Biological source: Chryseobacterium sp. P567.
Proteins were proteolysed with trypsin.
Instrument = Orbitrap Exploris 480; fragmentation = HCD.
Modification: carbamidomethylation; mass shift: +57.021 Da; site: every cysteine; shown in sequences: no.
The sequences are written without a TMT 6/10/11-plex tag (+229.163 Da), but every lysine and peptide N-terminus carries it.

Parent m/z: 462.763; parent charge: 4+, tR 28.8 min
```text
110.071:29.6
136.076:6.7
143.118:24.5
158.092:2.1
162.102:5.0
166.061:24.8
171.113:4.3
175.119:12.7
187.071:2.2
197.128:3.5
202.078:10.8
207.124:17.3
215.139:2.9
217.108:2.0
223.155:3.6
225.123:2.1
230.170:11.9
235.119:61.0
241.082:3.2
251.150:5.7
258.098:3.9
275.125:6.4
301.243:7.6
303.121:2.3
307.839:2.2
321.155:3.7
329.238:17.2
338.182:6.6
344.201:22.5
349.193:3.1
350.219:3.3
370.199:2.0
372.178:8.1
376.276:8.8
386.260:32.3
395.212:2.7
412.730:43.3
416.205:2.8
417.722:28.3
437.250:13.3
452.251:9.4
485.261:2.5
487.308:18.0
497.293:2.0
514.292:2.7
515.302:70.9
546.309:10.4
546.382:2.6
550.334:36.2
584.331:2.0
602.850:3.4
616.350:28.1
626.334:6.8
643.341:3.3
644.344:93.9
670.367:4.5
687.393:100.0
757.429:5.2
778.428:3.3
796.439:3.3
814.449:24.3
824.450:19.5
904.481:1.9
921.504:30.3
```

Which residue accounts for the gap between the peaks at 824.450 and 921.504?
Gap of 97.054 observed, consistent with residue mass 97.053 for proline (P).

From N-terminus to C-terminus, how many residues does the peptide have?
Its length is 14 residues.

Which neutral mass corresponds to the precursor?
(m/z − 1.00728) × 4 = 1847.023 Da.

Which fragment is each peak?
{"y1": 175.119, "y2": 338.182, "y3": 437.250, "y4": 550.334, "y5": 687.393, "y5 2+": 344.201, "y6": 824.450, "y6 2+": 412.730, "y7": 921.504, "y7 3+": 307.839, "y9 2+": 546.309, "y10 2+": 602.850, "b1": 329.238, "b2": 386.260, "b3": 515.302, "b4": 644.344, "b5": 757.429, "b6": 814.449, "y1-NH3": 158.092, "y2-NH3": 321.155, "y5-NH3": 670.367, "y7-NH3": 904.481, "b3-H2O": 497.293, "b4-H2O": 626.334, "b6-H2O": 796.439, "a1": 301.243, "a3": 487.308, "a4": 616.350, "int LG-CO": 143.118, "int LG": 171.113, "int GE": 187.071, "int PH-CO": 207.124, "int HL-CO": 223.155, "int PH": 235.119, "int HL": 251.150, "int HH": 275.125, "int HLV": 350.219, "int EEL": 372.178, "int IPHH": 485.261, "int PHHLV": 584.331, "H immonium": 110.071, "Y immonium": 136.076, "intact tag": 230.170}

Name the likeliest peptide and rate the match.
VGEELGIPHHLVYR
Est. probability: 99%

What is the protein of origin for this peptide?
GMP synthase [glutamine-hydrolyzing] (guaA, A0A1Z3VYQ0, Chryseobacterium indologenes), residues 371 to 384.

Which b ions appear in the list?
b1, b2, b3, b4, b5 and b6.

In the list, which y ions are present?
y1, y2, y3, y4, y5, y6, y7, y9 and y10.